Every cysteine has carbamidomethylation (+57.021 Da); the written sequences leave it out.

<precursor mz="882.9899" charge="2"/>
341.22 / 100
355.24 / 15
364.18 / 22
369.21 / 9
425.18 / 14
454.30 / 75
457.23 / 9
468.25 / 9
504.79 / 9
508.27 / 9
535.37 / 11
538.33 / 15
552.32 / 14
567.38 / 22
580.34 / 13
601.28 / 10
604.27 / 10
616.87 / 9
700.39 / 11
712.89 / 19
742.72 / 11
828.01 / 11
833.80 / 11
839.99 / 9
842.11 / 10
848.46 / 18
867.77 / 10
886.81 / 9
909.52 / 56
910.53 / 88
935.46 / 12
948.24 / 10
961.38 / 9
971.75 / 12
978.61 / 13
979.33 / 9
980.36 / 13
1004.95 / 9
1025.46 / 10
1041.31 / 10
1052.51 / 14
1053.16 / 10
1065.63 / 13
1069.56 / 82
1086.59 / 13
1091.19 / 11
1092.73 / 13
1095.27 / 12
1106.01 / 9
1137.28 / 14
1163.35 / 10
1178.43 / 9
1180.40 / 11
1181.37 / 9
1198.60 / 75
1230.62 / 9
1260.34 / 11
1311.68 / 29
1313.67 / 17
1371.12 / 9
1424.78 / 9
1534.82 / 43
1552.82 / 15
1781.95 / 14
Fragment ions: b(3)+ (341.22), QLI internal (355.24), b(4)+ (454.30), y(4)+ (552.32), b(5)+ (567.38), y(11)++ (712.89), y(7)+ (909.52), y(8)-NH3+ (1052.51), y(8)+ (1069.56), y(9)+ (1198.60), y(10)+ (1311.68), y(11)+ (1424.78), y(12)-H2O+ (1534.82), y(12)+ (1552.82)
Peptide: LVQLIECPIFTYLR
Match confidence: confident, 99%
Also possible: none
Molecular formula: C83H133N19O21S; Calculated mass: 1763.9644 Da; Cleavages seen: 7 of 13; Protein's organism: Homo sapiens; Observed mass: 1763.965 Da; Order taken from the database: L1-V2, P8-F10, T11-R14

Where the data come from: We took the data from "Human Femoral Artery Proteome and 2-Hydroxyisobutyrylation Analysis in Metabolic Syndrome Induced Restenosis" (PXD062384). Source species: Homo sapiens. The proteins had been digested by trypsin. These spectra were measured on timsTOF Pro. Peaks come from MaxQuant's processed lists, in which most multiply charged fragments are given as 1+.